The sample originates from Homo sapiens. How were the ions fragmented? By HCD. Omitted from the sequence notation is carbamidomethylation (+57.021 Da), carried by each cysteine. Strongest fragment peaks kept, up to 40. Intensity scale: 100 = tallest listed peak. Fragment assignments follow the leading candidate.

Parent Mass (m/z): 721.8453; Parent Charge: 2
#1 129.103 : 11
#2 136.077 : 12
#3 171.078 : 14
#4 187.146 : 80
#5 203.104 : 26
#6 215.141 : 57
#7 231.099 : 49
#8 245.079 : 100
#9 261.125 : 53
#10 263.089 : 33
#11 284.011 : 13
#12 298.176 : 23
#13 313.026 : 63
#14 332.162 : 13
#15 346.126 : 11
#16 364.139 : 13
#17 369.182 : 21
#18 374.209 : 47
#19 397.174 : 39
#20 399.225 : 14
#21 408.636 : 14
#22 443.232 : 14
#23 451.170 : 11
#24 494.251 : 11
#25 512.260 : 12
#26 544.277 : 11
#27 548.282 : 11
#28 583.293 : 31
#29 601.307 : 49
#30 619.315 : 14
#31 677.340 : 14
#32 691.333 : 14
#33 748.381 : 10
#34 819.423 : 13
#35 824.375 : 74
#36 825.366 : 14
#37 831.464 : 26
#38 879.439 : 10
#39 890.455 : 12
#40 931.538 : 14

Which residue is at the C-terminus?
Aspartate [D].

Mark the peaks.
y2: 263.089
y3: 364.139
y4: 451.170
y7: 824.375
b2: 215.141
b5: 548.282
b6: 619.315
b8: 879.439
y2-H2O: 245.079
y3-H2O: 346.126
b3-H2O: 298.176
b4-H2O: 399.225
b6-H2O: 601.307
a2: 187.146
internal TT: 203.104
internal TE: 231.099
internal PY: 261.125
internal APY: 332.162
internal PYL: 374.209
internal PYLSTE: 691.333
immonium Y: 136.077

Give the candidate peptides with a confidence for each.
{"TLTTMAPYLSTED": 0.99}

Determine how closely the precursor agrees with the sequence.
The m/z should be 721.8396 in theory, so the error is +7.9 ppm.

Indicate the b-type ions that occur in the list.
b2, b5, b6 and b8.

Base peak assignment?
The ion observed at m/z 245.079 is y2-H2O. It represents the last 2 residues (ED), charge 1+ after loss of water.

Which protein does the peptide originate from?
Importin-4 (IPO4, Q8TEX9), residues 183 to 195.